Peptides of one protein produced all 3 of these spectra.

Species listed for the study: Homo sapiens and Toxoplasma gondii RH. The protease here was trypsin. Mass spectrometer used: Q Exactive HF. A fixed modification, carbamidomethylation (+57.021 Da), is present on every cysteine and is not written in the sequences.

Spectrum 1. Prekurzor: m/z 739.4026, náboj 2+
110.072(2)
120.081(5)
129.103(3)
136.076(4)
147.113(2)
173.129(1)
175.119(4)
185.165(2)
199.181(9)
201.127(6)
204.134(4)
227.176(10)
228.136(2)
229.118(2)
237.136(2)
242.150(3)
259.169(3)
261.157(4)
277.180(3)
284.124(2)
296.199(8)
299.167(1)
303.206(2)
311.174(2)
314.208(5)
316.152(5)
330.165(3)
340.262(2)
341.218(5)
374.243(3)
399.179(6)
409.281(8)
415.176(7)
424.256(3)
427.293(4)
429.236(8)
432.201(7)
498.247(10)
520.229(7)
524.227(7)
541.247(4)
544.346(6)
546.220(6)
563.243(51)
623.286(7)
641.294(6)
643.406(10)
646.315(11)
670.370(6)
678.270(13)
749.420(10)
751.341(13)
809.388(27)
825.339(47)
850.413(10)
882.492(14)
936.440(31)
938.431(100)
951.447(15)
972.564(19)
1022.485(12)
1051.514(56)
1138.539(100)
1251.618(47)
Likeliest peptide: LLISLLFDMPCR
How sure: 0.99
Not ruled out: none found
Peak labels:
* 120.081 = imm(F)
* 175.119 = y1
* 199.181 = a2
* 227.176 = b2
* 296.199 = int LIS-18
* 314.208 = int LIS
* 340.262 = b3
* 374.243 = int LLF
* 409.281 = b4-18
* 415.176 = y3-17
* 427.293 = b4
* 432.201 = y3
* 546.220 = y4-17
* 563.243 = y4
* 678.270 = y5
* 825.339 = y6
* 938.431 = y7
* 1051.514 = y8
* 1138.539 = y9
* 1251.618 = y10

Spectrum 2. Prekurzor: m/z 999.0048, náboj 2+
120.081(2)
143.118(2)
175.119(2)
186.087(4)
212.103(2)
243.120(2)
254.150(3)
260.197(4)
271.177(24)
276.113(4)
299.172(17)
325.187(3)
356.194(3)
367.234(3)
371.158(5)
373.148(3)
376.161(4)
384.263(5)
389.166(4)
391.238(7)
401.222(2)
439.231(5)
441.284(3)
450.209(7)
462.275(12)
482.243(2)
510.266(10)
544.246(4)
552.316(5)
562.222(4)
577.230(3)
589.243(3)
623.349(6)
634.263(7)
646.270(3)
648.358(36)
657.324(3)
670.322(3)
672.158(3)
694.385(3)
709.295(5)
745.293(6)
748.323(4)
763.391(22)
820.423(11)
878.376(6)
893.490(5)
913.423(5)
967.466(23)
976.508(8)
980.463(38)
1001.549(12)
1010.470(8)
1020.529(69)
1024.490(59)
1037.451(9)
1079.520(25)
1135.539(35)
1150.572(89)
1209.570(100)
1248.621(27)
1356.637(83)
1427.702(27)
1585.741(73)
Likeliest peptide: AGGIIGTAFGQGGFDWAMLK
How sure: 0.99
Not ruled out: none found
Peak labels:
* 120.081 = imm(F)
* 186.087 = b3
* 260.197 = y2
* 271.177 = a4
* 299.172 = b4
* 373.148 = int DWA
* 389.166 = int WAM
* 391.238 = y3
* 462.275 = y4
* 552.316 = b7-18
* 623.349 = b8-18
* 648.358 = y5
* 670.322 = y12-17(2+)
* 763.391 = y6
* 967.466 = y8
* 1024.490 = y9
* 1135.539 = y10-17
* 1209.570 = y11
* 1356.637 = y12
* 1427.702 = y13
* 1585.741 = y15

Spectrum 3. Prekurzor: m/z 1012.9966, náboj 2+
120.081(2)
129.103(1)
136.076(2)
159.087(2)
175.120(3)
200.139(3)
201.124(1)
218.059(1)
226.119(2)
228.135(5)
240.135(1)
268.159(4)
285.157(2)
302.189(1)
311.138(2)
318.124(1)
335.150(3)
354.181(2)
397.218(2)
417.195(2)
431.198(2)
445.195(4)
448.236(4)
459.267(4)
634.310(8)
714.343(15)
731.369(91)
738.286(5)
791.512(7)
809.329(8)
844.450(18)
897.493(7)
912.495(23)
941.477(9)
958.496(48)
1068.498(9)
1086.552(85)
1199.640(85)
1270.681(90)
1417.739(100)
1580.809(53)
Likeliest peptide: NLGCYFALQNLPWLCR
How sure: 0.99
Not ruled out: none found
Peak labels:
* 120.081 = imm(F)
* 136.076 = imm(Y)
* 175.120 = y1
* 200.139 = a2
* 218.059 = int GC
* 228.135 = b2
* 285.157 = b3
* 311.138 = int YF
* 318.124 = y2-17
* 335.150 = y2
* 448.236 = y3
* 634.310 = y4
* 714.343 = y5-17
* 731.369 = y5
* 738.286 = b6-17
* 809.329 = b7-17
* 844.450 = y6
* 941.477 = y7-17
* 958.496 = y7
* 1086.552 = y8
* 1199.640 = y9
* 1270.681 = y10
* 1417.739 = y11
* 1580.809 = y12

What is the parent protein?
NAD/NADP octopine/nopaline dehydrogenase, alpha-helical domain-containing protein (BN1205_083830, V4ZJ48, Toxoplasma gondii).

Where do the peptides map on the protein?
AGGIIGTAFGQGGFDWAMLK (119-138), NLGCYFALQNLPWLCR (148-163), LLISLLFDMPCR (195-206).

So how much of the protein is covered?
They cover 48 of 435 residues (11%).